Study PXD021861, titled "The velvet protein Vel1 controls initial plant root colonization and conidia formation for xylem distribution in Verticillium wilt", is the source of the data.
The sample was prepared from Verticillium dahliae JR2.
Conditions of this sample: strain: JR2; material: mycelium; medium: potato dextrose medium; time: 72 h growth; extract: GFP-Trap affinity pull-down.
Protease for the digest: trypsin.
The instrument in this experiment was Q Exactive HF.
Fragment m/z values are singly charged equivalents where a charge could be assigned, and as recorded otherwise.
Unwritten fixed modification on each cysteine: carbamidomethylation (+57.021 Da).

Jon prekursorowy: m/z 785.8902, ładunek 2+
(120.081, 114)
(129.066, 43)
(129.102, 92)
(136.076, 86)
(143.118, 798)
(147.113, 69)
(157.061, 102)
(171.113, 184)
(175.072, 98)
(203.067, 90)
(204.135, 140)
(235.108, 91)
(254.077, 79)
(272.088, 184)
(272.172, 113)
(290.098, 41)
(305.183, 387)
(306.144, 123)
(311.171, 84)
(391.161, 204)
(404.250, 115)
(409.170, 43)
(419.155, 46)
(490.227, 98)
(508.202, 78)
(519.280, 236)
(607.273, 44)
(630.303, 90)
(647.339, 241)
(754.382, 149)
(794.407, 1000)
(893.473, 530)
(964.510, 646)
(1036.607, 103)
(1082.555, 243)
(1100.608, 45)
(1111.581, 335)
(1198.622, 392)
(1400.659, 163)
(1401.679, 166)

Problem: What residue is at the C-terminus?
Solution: K, that is, lysine.

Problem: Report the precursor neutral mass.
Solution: 1569.766 Da = 2 × (m/z − 1.00728).

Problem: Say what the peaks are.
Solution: Imm-F at 120.081; y1-H2O at 129.102; a2 at 143.118; y1 at 147.113; internal-SS-H2O at 157.061; b2 at 171.113; internal-SS at 175.072; internal-N(deam)S at 203.067; y2 at 204.135; internal-SF at 235.108; internal-N(deam)SS-H2O at 272.088; internal-N(deam)SS at 290.098; y3 at 305.183; internal-SFA at 306.144; internal-FQD at 391.161; y4 at 404.250; y5 at 519.280; b6 at 607.273; y6 at 647.339; y7 at 794.407; y8 at 893.473; y9 at 964.510; y10 at 1111.581; y11 at 1198.622; y13 at 1400.659

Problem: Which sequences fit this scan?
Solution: GIN(deam)SSFAVFQDVTGK
Match confidence: 98%

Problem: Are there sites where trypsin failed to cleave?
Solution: None were missed.

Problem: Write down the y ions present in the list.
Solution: y1, y2, y3, y4, y5, y6, y7, y8, y9, y10, y11 and y13.

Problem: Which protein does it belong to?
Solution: Ketol-acid reductoisomerase, mitochondrial (BJF96_g7234, A0A2J8BXJ1), residues 219 to 233.

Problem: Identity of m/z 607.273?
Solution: The peak at m/z 607.273 is the ion b6, which here means the first 6 residues (GINSSF), charge 1+.